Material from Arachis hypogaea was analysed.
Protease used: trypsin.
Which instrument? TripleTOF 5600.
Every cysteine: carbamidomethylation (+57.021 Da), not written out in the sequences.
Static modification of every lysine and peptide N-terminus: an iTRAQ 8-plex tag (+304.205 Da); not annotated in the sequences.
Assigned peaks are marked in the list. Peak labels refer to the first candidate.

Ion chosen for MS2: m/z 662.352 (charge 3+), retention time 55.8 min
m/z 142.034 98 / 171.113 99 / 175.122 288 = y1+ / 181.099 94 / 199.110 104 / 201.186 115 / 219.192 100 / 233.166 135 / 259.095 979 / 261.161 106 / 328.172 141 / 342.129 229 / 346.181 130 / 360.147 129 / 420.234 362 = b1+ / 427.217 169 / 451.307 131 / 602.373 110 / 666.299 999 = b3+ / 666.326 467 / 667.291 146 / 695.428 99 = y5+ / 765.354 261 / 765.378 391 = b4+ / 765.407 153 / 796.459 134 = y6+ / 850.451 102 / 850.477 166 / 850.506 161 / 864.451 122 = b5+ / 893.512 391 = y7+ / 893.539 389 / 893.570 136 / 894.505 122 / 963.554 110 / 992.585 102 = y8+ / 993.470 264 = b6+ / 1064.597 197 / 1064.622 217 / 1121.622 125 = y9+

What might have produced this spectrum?
* DMDVVEVPTFLFIR [99%]

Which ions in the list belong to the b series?
b1, b3, b4, b5 and b6.

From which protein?
Thioredoxin domain-containing protein (Ahy_A06g026174, A0A445CJP2), residues 258 to 271; the same sequence is also encoded elsewhere (other genes: 1).